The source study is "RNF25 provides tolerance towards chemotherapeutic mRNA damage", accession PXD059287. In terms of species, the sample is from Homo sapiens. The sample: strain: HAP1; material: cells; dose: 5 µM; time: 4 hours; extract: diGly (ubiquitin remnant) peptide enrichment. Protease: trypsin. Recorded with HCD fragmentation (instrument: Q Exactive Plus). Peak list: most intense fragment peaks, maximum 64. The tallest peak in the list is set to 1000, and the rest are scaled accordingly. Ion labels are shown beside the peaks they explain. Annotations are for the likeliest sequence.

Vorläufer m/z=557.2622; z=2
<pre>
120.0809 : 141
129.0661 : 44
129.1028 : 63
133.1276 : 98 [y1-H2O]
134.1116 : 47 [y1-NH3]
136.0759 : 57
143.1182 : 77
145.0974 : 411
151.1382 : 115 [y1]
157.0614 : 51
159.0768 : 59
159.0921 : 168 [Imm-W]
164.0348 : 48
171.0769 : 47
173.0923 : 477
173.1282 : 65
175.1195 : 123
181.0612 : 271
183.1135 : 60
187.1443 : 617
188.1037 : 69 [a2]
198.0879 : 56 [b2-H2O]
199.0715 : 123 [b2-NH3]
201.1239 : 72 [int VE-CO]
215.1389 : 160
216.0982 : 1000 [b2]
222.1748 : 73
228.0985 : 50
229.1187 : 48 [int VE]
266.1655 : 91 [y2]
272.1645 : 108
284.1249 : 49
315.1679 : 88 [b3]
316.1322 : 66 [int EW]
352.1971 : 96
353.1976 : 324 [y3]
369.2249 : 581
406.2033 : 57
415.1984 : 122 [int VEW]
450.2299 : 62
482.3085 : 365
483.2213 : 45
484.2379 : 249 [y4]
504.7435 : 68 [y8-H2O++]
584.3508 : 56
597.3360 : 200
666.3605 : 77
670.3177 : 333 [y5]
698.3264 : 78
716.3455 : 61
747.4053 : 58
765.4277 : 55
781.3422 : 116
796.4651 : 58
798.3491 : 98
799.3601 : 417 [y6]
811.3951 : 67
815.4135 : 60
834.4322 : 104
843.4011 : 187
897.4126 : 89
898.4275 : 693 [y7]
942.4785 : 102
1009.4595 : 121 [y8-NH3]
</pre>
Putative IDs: {"SQVEWMSDK[Label:2H(4)]": "near certain, 99%"}
PTMs: a SILAC label on K9; Molecular formula: C47H68[2H]4N12O17S; Matched intensity: 43%; Backbone bonds with an ion: 7 of 8; Source protein: Cleavage and polyadenylation specificity factor subunit 2 (CPSF2, Q9P2I0); Position in protein: 282-290; Neutral mass: 1112.510 Da